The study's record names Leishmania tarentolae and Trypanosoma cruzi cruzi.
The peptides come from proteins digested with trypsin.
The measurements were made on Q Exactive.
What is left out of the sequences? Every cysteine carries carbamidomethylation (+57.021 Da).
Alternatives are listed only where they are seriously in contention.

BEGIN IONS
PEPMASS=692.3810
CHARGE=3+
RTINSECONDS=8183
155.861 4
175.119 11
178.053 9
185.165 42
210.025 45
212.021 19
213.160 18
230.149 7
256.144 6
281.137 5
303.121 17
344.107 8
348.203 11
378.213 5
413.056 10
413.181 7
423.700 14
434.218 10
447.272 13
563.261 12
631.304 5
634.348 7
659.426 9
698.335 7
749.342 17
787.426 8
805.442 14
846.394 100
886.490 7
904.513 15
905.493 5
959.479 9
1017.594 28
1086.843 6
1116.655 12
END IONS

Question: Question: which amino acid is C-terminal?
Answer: Arginine [R].

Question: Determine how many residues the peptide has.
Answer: Residue count: 17.

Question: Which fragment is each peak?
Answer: [(175.119, "y1"), (185.165, "a2"), (213.160, "b2"), (348.203, "internal PLH"), (413.181, "internal PWE"), (423.700, "y6++"), (434.218, "y3"), (447.272, "internal VPLH"), (563.261, "y4"), (659.426, "b6"), (749.342, "y5"), (846.394, "y6"), (959.479, "y7"), (1017.594, "b9"), (1116.655, "b10")]

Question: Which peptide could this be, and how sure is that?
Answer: IVPLHVWTAVLPWEMQR [almost certain, 99%]